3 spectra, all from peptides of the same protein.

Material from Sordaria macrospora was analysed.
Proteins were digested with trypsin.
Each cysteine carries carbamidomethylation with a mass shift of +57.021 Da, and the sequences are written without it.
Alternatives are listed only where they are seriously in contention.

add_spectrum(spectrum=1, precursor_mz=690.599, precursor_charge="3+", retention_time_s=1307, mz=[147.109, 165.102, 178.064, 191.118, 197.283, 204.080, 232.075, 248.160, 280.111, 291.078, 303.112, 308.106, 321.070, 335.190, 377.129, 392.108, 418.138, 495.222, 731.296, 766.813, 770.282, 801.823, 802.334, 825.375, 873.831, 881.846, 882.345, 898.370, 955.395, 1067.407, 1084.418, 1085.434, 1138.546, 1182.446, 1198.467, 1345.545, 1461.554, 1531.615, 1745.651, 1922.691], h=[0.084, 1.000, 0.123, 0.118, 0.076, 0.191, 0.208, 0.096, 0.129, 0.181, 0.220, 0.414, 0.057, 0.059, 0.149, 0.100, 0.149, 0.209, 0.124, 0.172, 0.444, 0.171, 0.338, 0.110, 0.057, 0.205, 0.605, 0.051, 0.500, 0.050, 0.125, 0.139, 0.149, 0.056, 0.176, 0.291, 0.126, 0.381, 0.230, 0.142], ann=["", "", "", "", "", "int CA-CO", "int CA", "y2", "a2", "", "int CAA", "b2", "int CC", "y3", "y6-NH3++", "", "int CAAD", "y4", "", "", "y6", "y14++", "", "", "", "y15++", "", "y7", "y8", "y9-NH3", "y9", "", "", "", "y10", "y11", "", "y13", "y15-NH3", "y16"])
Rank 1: FCCAADFNEGKCDCSTK [99%]

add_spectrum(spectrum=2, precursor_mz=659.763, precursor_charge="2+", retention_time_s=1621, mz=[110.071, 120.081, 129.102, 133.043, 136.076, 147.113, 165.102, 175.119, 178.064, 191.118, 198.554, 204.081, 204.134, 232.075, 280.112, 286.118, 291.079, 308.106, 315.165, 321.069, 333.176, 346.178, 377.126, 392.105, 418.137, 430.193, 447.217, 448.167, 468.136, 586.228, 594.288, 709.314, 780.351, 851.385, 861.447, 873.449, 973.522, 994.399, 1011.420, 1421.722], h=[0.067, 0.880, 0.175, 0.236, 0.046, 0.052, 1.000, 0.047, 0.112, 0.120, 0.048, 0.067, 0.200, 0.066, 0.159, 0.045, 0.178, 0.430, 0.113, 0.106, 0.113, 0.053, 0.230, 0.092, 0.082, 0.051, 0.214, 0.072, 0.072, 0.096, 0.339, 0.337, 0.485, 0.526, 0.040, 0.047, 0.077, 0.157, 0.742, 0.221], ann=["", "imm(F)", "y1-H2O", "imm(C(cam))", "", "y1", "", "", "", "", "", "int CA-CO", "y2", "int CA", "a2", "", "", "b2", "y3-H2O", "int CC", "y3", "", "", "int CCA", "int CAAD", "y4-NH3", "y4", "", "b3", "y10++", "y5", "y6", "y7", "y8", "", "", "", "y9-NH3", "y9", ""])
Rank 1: FCCAADFNEGK [99%]

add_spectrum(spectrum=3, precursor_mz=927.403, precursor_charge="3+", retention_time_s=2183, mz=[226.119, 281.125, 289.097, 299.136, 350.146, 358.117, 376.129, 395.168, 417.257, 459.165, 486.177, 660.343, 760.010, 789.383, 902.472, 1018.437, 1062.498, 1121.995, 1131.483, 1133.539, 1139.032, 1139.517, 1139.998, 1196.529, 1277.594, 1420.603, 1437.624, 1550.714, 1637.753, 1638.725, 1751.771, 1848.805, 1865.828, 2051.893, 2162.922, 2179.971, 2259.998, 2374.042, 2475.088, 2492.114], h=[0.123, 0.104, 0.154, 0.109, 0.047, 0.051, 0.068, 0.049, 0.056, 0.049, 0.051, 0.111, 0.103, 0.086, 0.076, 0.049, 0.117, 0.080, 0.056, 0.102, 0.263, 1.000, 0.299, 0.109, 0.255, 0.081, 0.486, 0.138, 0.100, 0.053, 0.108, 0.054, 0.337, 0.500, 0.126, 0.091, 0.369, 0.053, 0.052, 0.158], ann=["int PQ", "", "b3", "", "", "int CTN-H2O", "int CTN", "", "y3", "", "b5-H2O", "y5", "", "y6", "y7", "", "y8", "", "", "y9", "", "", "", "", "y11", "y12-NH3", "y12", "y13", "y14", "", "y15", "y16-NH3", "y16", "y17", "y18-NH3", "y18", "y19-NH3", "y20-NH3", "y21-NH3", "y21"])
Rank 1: GACTNPQWNNSICGSACLENENRK [99%]

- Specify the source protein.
  Mid2 domain-containing protein (SMACR_00653, A0A8S8ZZ72).

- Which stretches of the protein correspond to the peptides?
  GACTNPQWNNSICGSACLENENRK (89-112), FCCAADFNEGK (123-133), FCCAADFNEGKCDCSTK (123-139).

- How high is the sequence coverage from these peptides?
  Out of 314 residues, 41; that is 13%.